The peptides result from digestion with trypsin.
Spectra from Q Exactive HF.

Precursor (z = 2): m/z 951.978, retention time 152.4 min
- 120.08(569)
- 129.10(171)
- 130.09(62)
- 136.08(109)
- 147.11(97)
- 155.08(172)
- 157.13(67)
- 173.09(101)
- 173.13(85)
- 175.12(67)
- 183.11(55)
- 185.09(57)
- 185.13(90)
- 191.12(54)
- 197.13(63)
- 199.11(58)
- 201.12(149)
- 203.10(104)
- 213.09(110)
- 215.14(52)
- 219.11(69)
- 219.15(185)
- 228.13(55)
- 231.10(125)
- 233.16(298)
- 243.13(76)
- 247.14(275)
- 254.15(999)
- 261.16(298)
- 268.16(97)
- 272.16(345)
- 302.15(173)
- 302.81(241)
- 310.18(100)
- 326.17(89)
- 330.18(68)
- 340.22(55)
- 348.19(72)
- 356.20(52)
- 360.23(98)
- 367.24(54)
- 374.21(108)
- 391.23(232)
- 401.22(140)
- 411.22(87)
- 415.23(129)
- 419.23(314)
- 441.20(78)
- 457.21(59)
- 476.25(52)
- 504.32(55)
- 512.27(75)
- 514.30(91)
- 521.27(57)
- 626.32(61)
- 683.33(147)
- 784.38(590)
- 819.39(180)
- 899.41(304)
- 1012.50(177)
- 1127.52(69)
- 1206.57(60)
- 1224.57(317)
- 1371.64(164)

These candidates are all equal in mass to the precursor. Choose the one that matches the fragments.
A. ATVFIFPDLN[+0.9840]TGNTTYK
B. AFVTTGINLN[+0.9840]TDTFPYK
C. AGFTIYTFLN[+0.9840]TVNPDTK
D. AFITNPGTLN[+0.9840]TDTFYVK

The answer is A.

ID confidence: 99%
Explained peaks: 120.08 [immonium F], 129.10 [y1-H2O], 130.09 [y1-NH3], 136.08 [immonium Y], 147.11 [y1], 155.08 [b2-H2O], 173.09 [b2], 173.13 [int TV-CO], 183.11 [int TV-H2O], 185.09 [int PD-CO], 201.12 [int TV], 203.10 [int TT], 213.09 [int PD], 219.15 [int VF-CO], 233.16 [int FI-CO], 247.14 [int VF], 254.15 [b3-H2O], 261.16 [int FI], 272.16 [b3], 310.18 [y2], 326.17 [int PDL], 330.18 [int TVF-H2O], 348.19 [int TVF], 360.23 [int VFI], 391.23 [a4], 401.22 [b4-H2O], 411.22 [y3], 419.23 [b4], 441.20 [int PDLN[+0.9840]], 512.27 [y4], 514.30 [b5-H2O], 626.32 [y5], 683.33 [y6], 784.38 [y7], 899.41 [y8], 1012.50 [y9], 1127.52 [y10], 1206.57 [y11-H2O], 1224.57 [y11], 1371.64 [y12]